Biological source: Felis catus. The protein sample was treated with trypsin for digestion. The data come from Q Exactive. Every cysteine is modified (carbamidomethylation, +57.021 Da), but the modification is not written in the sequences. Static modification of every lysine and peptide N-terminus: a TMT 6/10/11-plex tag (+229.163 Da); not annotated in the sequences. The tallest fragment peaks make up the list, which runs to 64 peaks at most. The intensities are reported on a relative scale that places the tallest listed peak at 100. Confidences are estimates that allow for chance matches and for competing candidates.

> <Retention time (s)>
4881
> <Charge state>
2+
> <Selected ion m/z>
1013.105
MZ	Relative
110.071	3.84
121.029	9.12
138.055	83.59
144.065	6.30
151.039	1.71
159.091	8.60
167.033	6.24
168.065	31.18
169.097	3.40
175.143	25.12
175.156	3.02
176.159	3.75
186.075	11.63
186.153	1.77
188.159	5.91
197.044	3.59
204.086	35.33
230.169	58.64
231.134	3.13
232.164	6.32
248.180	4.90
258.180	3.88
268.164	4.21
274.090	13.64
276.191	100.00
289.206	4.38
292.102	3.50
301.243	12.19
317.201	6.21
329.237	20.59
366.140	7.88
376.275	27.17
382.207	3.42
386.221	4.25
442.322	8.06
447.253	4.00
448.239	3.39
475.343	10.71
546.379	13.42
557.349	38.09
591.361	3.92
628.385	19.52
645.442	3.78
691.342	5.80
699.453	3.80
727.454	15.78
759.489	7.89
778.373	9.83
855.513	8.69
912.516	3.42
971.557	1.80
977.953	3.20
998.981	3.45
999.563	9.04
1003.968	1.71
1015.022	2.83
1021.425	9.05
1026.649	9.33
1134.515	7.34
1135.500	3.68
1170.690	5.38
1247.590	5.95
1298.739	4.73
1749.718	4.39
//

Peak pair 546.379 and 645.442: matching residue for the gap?
The residue mass of valine (V) is 99.068, which matches the gap of 99.063.

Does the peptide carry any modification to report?
No modification to report.

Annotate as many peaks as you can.
376.275 [y1 +K], 475.343 [y2 +V], 546.379 [y3 +A], 645.442 [y4 +V], 759.489 [y5 +N], 1026.649 [y8 +PAV], 329.237 [b1 +V], 442.322 [b2 +L], 557.349 [b3 +D], 628.385 [b4 +A], 727.454 [b5 +V], 855.513 [b6 +Q], 999.563 [b8 +GS], 301.243 [a1], 268.164 [PAV internal], 382.207 [PAVN internal], 230.169 [whole tag]

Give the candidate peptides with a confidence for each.
VLDAVQGSPAVNVAVK
Probability: 99%

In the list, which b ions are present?
b1, b2, b3, b4, b5, b6 and b8.

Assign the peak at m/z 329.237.
The peak at m/z 329.237 is b1: the first residue (V), charge 1+.

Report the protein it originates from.
Transthyretin (TTR, M3WEV9), residues 35 to 50.